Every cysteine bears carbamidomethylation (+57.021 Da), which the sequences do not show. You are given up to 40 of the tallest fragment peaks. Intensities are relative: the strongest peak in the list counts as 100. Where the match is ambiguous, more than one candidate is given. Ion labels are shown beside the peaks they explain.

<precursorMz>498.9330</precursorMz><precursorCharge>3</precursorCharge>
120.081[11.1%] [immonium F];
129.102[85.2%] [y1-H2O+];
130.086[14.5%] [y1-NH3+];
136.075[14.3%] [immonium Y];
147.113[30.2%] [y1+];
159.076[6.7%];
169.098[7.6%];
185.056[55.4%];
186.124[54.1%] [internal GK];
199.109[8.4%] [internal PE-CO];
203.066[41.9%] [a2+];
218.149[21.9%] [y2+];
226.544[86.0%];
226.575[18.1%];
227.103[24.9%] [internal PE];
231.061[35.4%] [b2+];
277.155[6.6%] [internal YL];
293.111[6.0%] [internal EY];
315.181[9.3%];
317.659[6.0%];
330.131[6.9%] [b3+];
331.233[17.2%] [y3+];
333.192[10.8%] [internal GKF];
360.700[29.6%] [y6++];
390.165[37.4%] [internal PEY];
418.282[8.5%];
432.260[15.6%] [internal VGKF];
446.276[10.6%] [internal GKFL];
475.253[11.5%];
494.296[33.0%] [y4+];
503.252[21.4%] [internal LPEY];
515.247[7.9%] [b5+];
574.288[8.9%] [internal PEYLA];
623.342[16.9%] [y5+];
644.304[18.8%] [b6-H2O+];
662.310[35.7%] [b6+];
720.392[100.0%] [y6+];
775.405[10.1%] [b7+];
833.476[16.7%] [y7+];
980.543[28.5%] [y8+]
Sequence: DDVGKFLPEYLAK - confident
Mods: none
Monoisotopic mass: 1493.7766 Da
Mass error: +0.4 ppm
Share of listed intensity explained: 79%
Order not shown by the fragments: G4-K5

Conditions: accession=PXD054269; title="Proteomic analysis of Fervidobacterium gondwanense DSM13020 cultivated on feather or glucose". The analysed material came from Fervidobacterium gondwanense DSM 13020. Recorded for this sample: strain: DSM 13020; genome: CP126501. For digestion, trypsin was used. Note that the instrument was Orbitrap Exploris 480.